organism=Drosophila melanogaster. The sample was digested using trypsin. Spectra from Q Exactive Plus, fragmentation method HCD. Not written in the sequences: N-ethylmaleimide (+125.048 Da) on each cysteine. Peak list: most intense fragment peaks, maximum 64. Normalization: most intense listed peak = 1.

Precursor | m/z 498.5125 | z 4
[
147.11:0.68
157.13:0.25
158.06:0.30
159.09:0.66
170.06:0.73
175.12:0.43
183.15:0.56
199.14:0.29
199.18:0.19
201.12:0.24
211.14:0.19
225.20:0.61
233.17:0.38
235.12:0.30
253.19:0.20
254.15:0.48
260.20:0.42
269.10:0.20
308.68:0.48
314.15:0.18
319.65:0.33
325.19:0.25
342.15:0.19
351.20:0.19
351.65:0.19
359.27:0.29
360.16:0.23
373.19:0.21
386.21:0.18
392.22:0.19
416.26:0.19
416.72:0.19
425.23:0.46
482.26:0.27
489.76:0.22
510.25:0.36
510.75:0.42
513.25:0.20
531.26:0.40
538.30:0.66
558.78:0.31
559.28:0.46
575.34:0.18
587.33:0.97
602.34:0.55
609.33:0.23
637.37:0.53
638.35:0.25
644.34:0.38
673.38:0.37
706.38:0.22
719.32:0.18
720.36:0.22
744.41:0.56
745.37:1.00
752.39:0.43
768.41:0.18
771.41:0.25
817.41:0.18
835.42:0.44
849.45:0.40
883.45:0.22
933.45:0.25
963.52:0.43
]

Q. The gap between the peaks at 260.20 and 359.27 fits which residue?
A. The distance between the peaks is 99.07, which fits the residue mass of valine (V), 99.07.

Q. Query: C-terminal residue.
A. K, lysine.

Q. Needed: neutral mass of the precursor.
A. By the relation M = (m/z − 1.00728) × 4, M is 1990.021 Da.

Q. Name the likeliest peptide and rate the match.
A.
1) WKQEM[Oxidation]VPIKEMTDVLK (0.99)

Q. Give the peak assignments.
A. 147.11 = y1; 159.09 = immonium W; 260.20 = y2; 351.65 = b5-NH3++; 359.27 = y3; 360.16 = b5++; 386.21 = b9+++; 425.23 = b3-H2O; 482.26 = y8++; 575.34 = y5; 587.33 = y10++; 706.38 = y6; 719.32 = b5; 817.41 = y7-H2O; 835.42 = y7; 963.52 = y8